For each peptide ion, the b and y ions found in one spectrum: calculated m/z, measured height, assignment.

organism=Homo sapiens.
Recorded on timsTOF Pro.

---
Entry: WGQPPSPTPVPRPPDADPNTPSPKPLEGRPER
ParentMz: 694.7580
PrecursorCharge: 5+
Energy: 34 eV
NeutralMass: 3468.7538
mzs: [244.108,304.162,307.672,372.167,401.214,428.735,469.219,477.262,541.309,589.836,633.352,653.304,681.878,750.357,789.423,837.950,851.405,930.982,953.516,1037.022,1047.526,1144.579]
intensities: [567,625,467,619,53,648,444,397,561,555,526,339,999,58,584,292,216,374,333,748,58,123]
label: ["b2","y2","y5++","b3","y3","y7++","b4","y8++","y9++","y10++","y11++","b6","y12++","b7","y14++","y15++","b8","y17++","y8","y19++","b10","b11"]

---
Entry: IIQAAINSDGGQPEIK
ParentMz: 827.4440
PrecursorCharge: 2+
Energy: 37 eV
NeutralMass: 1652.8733
mzs: [355.234,389.239,426.271,486.292,497.308,610.392,614.351,671.372,724.435,728.394,811.467,926.494,930.453,1040.537,1044.496,1157.580,1168.596,1228.617,1299.654,1427.713]
intensities: [764,557,999,825,429,322,288,396,644,503,322,644,563,389,490,965,409,349,329,382]
label: ["b3","y3","b4","y4","b5","b6","y5","y6","b7","y7","b8","b9","y9","b11","y10","y11","b12","y12","y13","y14"]

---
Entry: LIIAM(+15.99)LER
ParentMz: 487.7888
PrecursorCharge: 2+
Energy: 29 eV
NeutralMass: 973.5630
mzs: [227.175,411.297,564.281,635.318,748.402,861.486]
intensities: [347,211,481,999,306,387]
label: ["b2","b4","y4","y5","y6","y7"]

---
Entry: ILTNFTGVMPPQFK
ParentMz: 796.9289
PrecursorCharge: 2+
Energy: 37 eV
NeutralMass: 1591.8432
mzs: [227.175,294.181,328.223,422.240,442.266,519.293,589.334,616.345,747.386,747.404,846.454,846.472,903.476,977.512,1004.523,1151.592,1265.635,1366.682]
intensities: [738,471,938,230,318,405,246,999,538,220,108,333,92,394,318,251,210,297]
label: ["b2","y2","b3","y3","b4","y4","b5","y5","y6","b7","y7","b8","y8","b9","y9","y10","y11","y12"]

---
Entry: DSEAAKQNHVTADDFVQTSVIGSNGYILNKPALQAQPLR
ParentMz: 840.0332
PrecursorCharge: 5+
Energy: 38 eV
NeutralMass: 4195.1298
mzs: [332.109,403.146,491.223,513.314,584.352,591.281,674.907,712.410,731.449,741.826,815.361,825.494,841.491,864.895,896.531,970.539,979.448,993.584,1022.964,1027.081,1072.498,1076.615,1235.722,1348.806]
intensities: [503,449,890,394,272,544,380,489,863,754,802,326,476,421,333,578,408,442,449,999,659,380,68,313]
label: ["b3","b4","b9++","y4","y5","b11++","y12++","y6","y13++","b14++","b15++","y7","y15++","b16++","y8","y18++","b18++","y9","b19++","y19++","b20++","y20++","y11","y12"]

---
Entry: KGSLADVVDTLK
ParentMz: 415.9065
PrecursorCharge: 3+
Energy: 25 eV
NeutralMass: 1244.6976
mzs: [361.245,386.240,457.277,476.271,572.304,575.340,671.372]
intensities: [999,513,391,869,747,495,721]
label: ["y3","b4","b5","y4","b6","y5","b7"]

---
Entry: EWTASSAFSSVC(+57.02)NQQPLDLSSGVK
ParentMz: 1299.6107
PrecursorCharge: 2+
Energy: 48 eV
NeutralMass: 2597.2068
mzs: [303.203,390.235,477.267,590.351,705.378,880.384,915.515,967.416,1043.573]
intensities: [831,999,557,734,690,265,690,495,433]
label: ["y3","y4","y5","y6","y7","b8","y9","b9","y10"]

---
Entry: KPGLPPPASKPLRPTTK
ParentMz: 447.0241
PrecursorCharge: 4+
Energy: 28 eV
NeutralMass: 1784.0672
mzs: [396.261,446.261,493.313,646.888,715.446,812.499,940.594]
intensities: [208,243,493,576,125,999,83]
label: ["b4","y4","b5","y12++","y6","y7","y8"]

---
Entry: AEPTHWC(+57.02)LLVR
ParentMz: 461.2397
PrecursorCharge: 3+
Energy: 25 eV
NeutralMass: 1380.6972
mzs: [274.187,387.271,492.266,500.355,542.790,591.316,660.386,846.465,983.524,1084.572]
intensities: [350,811,999,320,872,837,631,574,307,88]
label: ["y2","y3","y7++","y4","y8++","y9++","y5","y6","y7","y8"]

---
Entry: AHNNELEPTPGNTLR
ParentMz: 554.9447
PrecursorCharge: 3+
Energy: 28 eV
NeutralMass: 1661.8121
mzs: [209.103,288.203,323.146,329.188,379.711,389.251,428.238,437.189,453.209,503.294,503.733,560.315,566.232,657.368,679.316,758.416,808.358,855.468,905.411,984.511,1006.459]
intensities: [247,107,80,162,123,130,207,142,181,112,110,172,410,999,233,92,543,216,95,95,62]
label: ["b2","y2","b3","y6++","y7++","y3","y8++","b4","b8++","y4","b9++","y5","b5","y6","b6","y7","b7","y8","b8","y9","b9"]

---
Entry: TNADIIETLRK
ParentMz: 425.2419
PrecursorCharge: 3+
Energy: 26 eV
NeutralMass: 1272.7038
mzs: [259.176,380.240,402.162,416.298,515.246,517.346,529.814,646.388,759.472,872.556,987.583]
intensities: [440,297,455,259,301,170,532,297,999,42,158]
label: ["y4++","y6++","b4","y3","b5","y4","y9++","y5","y6","y7","y8"]

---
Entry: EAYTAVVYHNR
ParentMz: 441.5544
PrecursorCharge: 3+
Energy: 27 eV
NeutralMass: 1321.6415
mzs: [289.162,344.680,364.150,394.214,426.221,429.733,536.235,589.284,688.353,787.421,858.458,959.506]
intensities: [150,413,263,368,466,342,184,999,218,349,349,143]
label: ["y2","y5++","b3","y6++","y3","y7++","b5","y4","y5","y6","y7","y8"]

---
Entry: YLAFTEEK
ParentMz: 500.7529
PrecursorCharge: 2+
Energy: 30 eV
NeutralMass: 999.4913
mzs: [276.155,405.198,506.246,653.314,724.351,725.350,837.435]
intensities: [626,262,940,728,957,999,550]
label: ["y2","y3","y4","y5","y6","b6","y7"]